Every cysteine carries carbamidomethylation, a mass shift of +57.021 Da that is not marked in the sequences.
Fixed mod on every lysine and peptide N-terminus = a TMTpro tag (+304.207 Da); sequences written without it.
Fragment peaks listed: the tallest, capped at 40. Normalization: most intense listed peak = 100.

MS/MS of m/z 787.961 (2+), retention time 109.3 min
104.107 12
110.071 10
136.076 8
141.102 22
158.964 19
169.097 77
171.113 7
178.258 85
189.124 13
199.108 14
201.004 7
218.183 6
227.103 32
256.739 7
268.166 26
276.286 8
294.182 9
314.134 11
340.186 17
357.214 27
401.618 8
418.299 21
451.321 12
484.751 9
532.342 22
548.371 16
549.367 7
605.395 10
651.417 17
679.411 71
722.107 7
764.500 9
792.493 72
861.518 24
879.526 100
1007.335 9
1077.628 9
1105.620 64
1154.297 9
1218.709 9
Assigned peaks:
- 189.124: y2+ +VA
- 357.214: y4+ +PA
- 418.299: b1+ +L
- 532.342: b2+ +N
- 679.411: b3+ +F
- 792.493: b4+ +L
- 879.526: b5+ +S
- 1105.620: b7+ +PE
- 1218.709: b8+ +L
- 171.113: y2-H2O+
- 861.518: b5-H2O+
- 651.417: a3+
- 764.500: a4+
- 1077.628: a7+
- 141.102: internal-PA-CO
- 169.097: internal-PA
- 199.108: internal-PE-CO
- 227.103: internal-PE
- 268.166: internal-PAV
- 314.134: internal-SPE
- 340.186: internal-PEL
Likeliest peptide: LNFLSPELPAVA
Certainty: secure, 99%
Modifications: only the fixed ones | Elemental formula: C68[13C]7H120N14[15N]2O20 | Monoisotopic mass: 1573.9040 Da | Share of listed intensity explained: 72% | Backbone bonds with an ion: 8 of 11 | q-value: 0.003 | Protein: Trifunctional enzyme subunit beta, mitochondrial (Hadhb, Q99JY0) | Protein positions: 205-216 | Organism: Mus musculus | Precursor neutral mass: 1573.907 Da | Peptide ends: one end was not made by the enzyme

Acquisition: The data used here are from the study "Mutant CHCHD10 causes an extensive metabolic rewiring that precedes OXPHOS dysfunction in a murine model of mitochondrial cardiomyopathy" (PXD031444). The sample was prepared from Mus musculus. Recorded for this sample: material: heart. The digesting enzyme was trypsin. Mass spectrometer Orbitrap Fusion Lumos, fragmentation HCD.